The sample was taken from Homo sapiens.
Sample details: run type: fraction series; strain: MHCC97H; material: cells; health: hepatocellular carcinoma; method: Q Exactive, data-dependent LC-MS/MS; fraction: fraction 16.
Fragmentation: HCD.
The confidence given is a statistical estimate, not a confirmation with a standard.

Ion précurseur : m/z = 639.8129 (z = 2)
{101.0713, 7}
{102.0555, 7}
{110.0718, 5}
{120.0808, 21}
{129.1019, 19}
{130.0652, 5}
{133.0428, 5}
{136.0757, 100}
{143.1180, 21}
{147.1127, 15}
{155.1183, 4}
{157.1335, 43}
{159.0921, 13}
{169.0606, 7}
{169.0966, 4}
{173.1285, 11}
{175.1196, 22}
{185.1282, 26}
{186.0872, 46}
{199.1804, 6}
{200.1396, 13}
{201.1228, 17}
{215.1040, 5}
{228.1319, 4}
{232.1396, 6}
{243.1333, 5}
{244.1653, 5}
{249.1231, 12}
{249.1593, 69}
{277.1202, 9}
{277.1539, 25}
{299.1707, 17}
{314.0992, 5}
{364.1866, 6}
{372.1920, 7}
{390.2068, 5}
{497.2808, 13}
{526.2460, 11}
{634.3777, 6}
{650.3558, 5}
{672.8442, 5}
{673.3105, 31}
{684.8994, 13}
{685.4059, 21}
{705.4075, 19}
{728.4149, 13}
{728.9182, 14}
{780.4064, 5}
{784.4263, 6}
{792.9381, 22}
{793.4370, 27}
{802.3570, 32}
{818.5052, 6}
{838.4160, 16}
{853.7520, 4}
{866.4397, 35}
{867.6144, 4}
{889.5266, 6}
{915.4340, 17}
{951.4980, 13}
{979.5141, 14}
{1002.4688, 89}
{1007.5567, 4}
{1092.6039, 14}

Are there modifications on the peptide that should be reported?
None to report.

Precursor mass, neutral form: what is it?
By the relation M = (m/z − 1.00728) × 2, M is 1277.611 Da.

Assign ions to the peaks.
102.0555 → E immonium
120.0808 → F immonium
136.0757 → Y immonium
173.1285 → internal LS-CO
175.1196 → y1
201.1228 → internal LS
232.1396 → y2
243.1333 → internal LE
249.1231 → internal EF-CO
249.1593 → a2
277.1202 → internal EF
277.1539 → b2
364.1866 → b3
526.2460 → y4
673.3105 → y5
802.3570 → y6
915.4340 → y7
1002.4688 → y8

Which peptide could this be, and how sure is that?
YLSLEFYMGR
How sure: 99%